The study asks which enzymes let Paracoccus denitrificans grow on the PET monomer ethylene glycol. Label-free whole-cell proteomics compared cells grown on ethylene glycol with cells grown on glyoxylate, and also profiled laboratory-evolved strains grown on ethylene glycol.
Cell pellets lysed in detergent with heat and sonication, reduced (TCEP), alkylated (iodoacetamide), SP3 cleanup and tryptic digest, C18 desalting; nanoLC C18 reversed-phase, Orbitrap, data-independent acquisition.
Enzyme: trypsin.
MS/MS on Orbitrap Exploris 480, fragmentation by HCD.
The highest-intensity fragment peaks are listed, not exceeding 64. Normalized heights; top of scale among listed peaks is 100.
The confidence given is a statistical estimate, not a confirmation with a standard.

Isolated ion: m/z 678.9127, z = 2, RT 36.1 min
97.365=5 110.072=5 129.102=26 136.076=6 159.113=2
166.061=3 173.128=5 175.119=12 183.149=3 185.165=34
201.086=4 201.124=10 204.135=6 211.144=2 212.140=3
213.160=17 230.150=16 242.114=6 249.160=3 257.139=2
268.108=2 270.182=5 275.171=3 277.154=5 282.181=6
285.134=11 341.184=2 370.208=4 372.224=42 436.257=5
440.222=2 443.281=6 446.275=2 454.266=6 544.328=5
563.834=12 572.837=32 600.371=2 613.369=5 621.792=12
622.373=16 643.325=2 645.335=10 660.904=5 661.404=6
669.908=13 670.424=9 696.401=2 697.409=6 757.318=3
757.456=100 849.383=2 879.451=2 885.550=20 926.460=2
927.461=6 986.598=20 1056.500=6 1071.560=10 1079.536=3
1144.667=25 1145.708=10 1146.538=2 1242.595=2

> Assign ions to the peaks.
y1+ +R (175.119); y4+ +ASI (446.275); y7+ +PTI (757.456); y8+ +K (885.550); y8++ (443.281); y9+ +T (986.598); y10++ +T (544.328); y11+ +G (1144.667); y11++ (572.837); y12++ +V (622.373); b2+ +LV (213.160); b3+ +G (270.182); b6+ +TTK (600.371); y11-H2O++ (563.834); y12-H2O++ (613.369); b5-H2O+ (454.266); a2+ (185.165); prec-H2O++ (669.908); SI-CO internal (173.128); SI internal (201.124); TK-H2O internal (212.140); TK internal (230.150)

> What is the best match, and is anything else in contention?
1) LVGTTKPTIASIR (confidence 99%)